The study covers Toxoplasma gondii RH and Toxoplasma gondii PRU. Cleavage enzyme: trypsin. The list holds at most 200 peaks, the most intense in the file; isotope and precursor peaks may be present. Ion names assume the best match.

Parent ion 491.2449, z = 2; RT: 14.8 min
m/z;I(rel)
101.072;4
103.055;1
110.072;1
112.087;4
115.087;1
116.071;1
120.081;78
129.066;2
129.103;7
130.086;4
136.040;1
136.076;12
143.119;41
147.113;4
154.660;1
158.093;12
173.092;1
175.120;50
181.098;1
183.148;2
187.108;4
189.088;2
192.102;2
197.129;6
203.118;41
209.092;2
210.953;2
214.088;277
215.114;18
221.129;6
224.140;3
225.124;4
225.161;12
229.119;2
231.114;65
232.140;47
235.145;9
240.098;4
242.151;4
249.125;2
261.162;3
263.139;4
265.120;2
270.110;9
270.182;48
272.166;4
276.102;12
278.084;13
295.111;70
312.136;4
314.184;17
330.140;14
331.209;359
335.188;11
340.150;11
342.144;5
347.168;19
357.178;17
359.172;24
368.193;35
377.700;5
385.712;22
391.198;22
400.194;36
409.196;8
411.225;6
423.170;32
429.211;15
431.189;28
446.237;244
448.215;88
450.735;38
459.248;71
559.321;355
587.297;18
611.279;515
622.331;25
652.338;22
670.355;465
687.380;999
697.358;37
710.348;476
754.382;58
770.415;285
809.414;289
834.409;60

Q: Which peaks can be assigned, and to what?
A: 175.120 = y1 +R, 232.140 = y2 +G, 331.209 = y3 +V, 446.237 = y4 +D, 559.321 = y5 +L, 687.380 = y6 +Q, 834.409 = y7 +M(+15.99), 295.111 = b2 +FM(+15.99), 423.170 = b3 +Q, 158.093 = y1-17, 215.114 = y2-17, 314.184 = y3-17, 429.211 = y4-17, 670.355 = y6-17, 335.188 = y6-18(2+), 770.415 = y7-64, 409.196 = y7-17(2+), 231.114 = b2-64, 359.172 = b3-64, 459.248 = parent-64(2+), 229.119 = internal LD, 242.151 = internal QL, 276.102 = internal M(+15.99)Q, 357.178 = internal QLD, 101.072 = immonium Q, 112.087 = immonium R-17, 120.081 = immonium F

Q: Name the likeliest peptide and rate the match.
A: FM(+15.99)QLDVGR (prob. 99%)
Probably mixed in: GIVVYTGDR (2+, m/z 490.26): 270.182 = b3, 347.168 = y3, 448.215 = y4, 611.279 = y5, 710.348 = y6, 809.414 = y7